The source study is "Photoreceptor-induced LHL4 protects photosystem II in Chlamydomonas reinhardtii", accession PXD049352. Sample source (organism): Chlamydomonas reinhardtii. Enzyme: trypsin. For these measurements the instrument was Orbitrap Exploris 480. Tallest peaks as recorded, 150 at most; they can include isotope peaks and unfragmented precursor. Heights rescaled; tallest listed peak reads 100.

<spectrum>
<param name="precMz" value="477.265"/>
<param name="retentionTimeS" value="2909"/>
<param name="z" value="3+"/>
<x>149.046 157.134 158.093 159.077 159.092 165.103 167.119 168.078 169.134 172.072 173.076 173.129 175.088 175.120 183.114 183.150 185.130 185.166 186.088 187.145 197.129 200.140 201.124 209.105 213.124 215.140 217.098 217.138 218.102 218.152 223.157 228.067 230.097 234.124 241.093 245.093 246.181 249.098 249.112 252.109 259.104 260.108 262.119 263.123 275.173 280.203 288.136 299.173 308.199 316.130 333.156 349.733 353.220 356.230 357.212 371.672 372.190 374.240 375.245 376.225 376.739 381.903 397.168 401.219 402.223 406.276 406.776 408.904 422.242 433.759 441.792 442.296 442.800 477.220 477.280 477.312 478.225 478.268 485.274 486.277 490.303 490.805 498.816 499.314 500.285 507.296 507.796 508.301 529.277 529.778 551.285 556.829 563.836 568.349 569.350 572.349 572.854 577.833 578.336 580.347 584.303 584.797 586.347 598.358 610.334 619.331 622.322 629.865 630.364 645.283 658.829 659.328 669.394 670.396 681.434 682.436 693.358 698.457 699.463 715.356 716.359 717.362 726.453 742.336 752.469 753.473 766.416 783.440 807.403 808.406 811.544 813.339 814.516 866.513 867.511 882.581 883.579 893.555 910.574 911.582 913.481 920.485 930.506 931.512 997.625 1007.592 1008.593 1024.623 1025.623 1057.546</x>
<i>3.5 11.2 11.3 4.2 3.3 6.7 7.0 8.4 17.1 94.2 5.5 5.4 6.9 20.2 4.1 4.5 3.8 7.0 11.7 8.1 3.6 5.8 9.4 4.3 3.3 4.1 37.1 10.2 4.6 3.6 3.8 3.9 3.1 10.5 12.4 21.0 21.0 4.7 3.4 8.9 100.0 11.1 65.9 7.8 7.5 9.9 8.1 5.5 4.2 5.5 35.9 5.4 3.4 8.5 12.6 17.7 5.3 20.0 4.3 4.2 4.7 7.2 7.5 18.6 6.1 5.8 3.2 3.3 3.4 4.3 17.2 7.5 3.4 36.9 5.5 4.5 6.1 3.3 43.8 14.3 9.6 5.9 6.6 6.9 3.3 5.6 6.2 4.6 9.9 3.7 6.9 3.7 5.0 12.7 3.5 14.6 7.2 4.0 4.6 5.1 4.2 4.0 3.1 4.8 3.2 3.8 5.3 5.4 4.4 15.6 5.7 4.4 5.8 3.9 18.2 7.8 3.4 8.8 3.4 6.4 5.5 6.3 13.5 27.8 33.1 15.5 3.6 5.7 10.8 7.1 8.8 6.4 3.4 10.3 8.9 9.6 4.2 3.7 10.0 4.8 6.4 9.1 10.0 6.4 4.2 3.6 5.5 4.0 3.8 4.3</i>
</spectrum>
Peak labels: -
Proposed peptides: none found